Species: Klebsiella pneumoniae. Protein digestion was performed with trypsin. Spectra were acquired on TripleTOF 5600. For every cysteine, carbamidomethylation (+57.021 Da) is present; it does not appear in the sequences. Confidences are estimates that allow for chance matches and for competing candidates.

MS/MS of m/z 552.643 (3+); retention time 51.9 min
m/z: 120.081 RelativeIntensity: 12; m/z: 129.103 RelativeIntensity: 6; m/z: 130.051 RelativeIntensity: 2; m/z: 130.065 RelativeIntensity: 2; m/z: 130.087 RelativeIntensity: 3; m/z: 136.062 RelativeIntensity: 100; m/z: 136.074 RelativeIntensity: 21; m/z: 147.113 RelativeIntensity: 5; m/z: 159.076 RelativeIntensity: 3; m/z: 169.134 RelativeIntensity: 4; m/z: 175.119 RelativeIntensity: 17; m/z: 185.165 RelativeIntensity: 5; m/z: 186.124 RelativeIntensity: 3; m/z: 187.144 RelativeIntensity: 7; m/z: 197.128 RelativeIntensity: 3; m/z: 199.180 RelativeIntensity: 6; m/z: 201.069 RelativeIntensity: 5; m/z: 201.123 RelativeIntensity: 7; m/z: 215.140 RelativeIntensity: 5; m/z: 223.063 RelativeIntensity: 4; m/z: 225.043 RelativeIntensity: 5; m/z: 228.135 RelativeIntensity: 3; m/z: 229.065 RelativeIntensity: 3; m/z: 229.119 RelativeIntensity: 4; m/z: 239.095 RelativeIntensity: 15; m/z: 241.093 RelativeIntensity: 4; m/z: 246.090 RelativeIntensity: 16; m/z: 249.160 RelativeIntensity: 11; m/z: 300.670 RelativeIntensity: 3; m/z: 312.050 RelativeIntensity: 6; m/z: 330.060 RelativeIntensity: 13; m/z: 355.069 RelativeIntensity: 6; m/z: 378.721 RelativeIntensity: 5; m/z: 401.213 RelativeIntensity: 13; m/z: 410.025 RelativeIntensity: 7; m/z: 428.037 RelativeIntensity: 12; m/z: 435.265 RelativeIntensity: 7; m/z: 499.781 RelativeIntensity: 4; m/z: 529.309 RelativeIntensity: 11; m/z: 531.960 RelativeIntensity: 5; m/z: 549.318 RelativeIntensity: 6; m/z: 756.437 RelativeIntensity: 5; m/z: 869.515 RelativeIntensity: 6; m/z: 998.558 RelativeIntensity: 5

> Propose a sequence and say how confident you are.
MNVTLVEINIKPER, almost certain, 99%

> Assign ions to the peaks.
{"y1+": 175.119, "b2+": 246.090, "y3+": 401.213, "y4+": 529.309, "y7++": 435.265, "y7+": 869.515, "y9++": 549.318, "y8+": 998.558, "y6+": 756.437, "y6++": 378.721, "y8++": 499.781, "b2-NH3+": 229.065}